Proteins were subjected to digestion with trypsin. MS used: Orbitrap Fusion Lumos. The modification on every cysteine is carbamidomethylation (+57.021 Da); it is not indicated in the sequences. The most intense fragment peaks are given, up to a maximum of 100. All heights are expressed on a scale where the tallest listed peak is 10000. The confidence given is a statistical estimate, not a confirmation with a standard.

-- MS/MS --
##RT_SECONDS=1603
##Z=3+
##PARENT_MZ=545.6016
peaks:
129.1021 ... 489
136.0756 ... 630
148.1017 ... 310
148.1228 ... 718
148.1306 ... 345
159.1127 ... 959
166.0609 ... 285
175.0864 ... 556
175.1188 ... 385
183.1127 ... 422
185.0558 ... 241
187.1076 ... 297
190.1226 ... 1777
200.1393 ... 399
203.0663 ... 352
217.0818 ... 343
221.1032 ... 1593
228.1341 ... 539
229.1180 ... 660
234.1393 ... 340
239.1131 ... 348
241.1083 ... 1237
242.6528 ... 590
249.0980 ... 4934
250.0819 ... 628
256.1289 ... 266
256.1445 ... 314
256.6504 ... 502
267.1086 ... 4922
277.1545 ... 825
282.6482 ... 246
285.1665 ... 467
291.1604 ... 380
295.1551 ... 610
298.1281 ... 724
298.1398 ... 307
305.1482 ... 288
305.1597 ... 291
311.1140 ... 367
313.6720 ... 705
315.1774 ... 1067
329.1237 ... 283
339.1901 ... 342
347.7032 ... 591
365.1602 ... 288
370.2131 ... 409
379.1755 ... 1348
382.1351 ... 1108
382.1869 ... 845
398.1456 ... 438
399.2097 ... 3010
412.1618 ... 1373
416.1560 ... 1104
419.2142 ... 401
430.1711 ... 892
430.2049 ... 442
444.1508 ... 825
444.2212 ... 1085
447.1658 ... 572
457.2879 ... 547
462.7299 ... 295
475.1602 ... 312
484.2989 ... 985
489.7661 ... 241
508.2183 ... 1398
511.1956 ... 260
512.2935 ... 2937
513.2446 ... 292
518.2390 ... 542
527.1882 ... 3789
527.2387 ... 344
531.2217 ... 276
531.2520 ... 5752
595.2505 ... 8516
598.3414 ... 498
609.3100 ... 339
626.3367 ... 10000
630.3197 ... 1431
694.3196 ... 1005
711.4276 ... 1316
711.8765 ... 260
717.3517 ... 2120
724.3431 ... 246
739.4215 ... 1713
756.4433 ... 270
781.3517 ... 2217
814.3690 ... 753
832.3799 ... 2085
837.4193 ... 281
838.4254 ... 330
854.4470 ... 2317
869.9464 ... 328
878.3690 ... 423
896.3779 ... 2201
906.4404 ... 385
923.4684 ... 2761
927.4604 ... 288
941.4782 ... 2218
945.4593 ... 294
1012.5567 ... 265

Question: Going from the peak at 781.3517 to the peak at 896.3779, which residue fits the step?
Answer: The interval measures 115.0262 and matches aspartate (D), residue mass 115.0269.

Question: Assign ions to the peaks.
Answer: 379.1755: y(3) +M[+15.9949]RG | 508.2183: y(4) +E | 595.2505: y(5) +S | 298.1281: y(5) 2+ | 694.3196: y(6) +V | 781.3517: y(7) +S | 896.3779: y(8) +D | 285.1665: b(2) +RQ | 399.2097: b(3) +N | 512.2935: b(4) +L | 256.6504: b(4) 2+ | 626.3367: b(5) +N | 313.6720: b(5) 2+ | 739.4215: b(6) +I | 370.2131: b(6) 2+ | 854.4470: b(7) +D | 941.4782: b(8) +S | 315.1774: y(3)-CH4SO | 444.2212: y(4)-CH4SO | 531.2520: y(5)-CH4SO | 630.3197: y(6)-CH4SO | 717.3517: y(7)-CH4SO | 832.3799: y(8)-CH4SO | 878.3690: y(8)-H2O | 945.4593: y(9)-CH4SO | 382.1869: b(3)-NH3 | 609.3100: b(5)-NH3 | 305.1597: b(5)-NH3 2+ | 837.4193: b(7)-NH3 | 419.2142: b(7)-NH3 2+ | 923.4684: b(8)-H2O | 462.7299: b(8)-NH3 2+ | 484.2989: a(4) | 598.3414: a(5) | 711.4276: a(6) | 159.1127: internal SV-CO | 185.0558: internal DS-H2O | 187.1076: internal SV | 200.1393: internal NL-CO | 203.0663: internal DS | 217.0818: internal SE | 228.1341: internal NL | 229.1180: internal ID

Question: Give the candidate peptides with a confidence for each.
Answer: RQNLNIDSVSEM[+15.9949]RG
Match probability: 0.99

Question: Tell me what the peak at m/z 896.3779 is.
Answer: m/z 896.3779, ion y(8), the last 8 residues (DSVSEMRG), charge 1+.

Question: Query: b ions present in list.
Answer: b2, b3, b4, b5, b6, b7 and b8.